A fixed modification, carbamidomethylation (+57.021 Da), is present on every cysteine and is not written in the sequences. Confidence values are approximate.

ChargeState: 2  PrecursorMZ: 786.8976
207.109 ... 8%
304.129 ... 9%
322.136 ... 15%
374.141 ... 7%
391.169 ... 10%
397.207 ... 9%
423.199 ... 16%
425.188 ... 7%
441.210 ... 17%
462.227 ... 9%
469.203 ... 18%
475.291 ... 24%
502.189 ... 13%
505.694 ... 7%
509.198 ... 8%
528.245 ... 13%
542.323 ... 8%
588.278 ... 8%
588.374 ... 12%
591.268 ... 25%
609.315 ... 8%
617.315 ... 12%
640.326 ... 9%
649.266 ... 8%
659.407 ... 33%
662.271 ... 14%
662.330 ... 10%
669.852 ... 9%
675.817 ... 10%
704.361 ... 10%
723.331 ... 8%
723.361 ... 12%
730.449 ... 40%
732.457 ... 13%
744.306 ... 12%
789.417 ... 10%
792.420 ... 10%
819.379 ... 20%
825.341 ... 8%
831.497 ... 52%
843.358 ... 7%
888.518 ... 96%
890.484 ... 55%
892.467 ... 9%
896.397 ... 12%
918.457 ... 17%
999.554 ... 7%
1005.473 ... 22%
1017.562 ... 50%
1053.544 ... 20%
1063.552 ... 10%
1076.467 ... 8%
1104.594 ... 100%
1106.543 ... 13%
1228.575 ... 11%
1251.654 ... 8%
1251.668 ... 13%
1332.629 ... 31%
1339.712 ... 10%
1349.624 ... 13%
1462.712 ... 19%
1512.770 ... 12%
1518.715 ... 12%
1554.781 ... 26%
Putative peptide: YASFSEGTAALQTVK (firm, 99%)
Mass error: -1.6 ppm
Explained intensity: 40%
Protein's organism: Homo sapiens
Cleavage: one end was not made by the enzyme
Fragment ions: [(304.129, "b3-H2O+"), (475.291, "y4+"), (588.374, "y5+"), (659.407, "y6+"), (669.852, "y13++"), (730.449, "y7+"), (825.341, "b8-H2O+"), (831.497, "y8+"), (843.358, "b8+"), (888.518, "y9+"), (999.554, "y10-H2O+"), (1017.562, "y10+"), (1104.594, "y11+"), (1251.654, "y12+")]

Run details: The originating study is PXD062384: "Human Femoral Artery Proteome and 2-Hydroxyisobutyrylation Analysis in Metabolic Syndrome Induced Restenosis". Organism(s): Homo sapiens. Cleaved with trypsin. The instrument in this experiment was timsTOF Pro. The peak lists were processed by MaxQuant, which moves fragments of known charge to their 1+ m/z.